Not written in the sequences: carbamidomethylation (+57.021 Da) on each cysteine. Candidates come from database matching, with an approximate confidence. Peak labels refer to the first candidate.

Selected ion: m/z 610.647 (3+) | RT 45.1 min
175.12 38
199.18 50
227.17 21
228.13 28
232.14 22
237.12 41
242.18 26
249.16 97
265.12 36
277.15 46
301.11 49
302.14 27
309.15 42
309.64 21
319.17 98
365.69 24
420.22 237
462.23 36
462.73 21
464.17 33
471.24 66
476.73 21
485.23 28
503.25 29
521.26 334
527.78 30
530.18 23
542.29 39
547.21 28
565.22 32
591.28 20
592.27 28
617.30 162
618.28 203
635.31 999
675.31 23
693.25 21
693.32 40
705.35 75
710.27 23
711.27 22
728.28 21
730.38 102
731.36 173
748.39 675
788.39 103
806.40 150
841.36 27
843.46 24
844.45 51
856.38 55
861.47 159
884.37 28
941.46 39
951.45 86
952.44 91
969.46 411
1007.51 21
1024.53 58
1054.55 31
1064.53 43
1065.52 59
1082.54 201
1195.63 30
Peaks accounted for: y(1) at 175.12 | y(2) at 232.14 | y(3) at 319.17 | y(4) at 420.22 | y(5) at 521.26 | y(6) at 635.31 | y(7) at 748.39 | y(8) at 861.47 | y(9) at 1024.53 | b(2) at 242.18 | b(5) at 542.29 | b(6) at 705.35 | b(7) at 806.40 | b(8) at 969.46 | b(8)^2 at 485.23 | b(9) at 1082.54 | b(10) at 1195.63 | y(3)-NH3 at 302.14 | y(5)-H2O at 503.25 | y(6)-H2O at 617.30 | y(6)-NH3 at 618.28 | y(6)-H2O^2 at 309.15 | y(6)-NH3^2 at 309.64 | y(7)-H2O at 730.38 | y(7)-NH3 at 731.36 | y(7)-H2O^2 at 365.69 | y(8)-H2O at 843.46 | y(8)-NH3 at 844.45 | y(9)-NH3 at 1007.51 | b(7)-H2O at 788.39 | b(8)-H2O at 951.45 | b(8)-NH3 at 952.44 | b(8)-NH3^2 at 476.73 | b(9)-H2O at 1064.53 | b(9)-NH3 at 1065.52 | a(8) at 941.46 | a(9) at 1054.55 | internal II-CO at 199.18 | internal II at 227.17 | internal IN at 228.13 | internal YT-CO at 237.12 | internal YI-CO at 249.16 | internal YT at 265.12 | internal YI at 277.15 | internal NGE at 301.11 | internal NGEY at 464.17
Hits:
1) IKNGEYTYIINTTSGR (confidence 0.99)
Monoisotopic mass: 1828.9319 Da | Matched intensity: 91% | Precursor neutral mass: 1828.919 Da | Residues whose order the peaks leave open: I1-K2, N3-E5

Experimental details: The peptides come from proteins digested with trypsin. Measured on Orbitrap Fusion Lumos (HCD).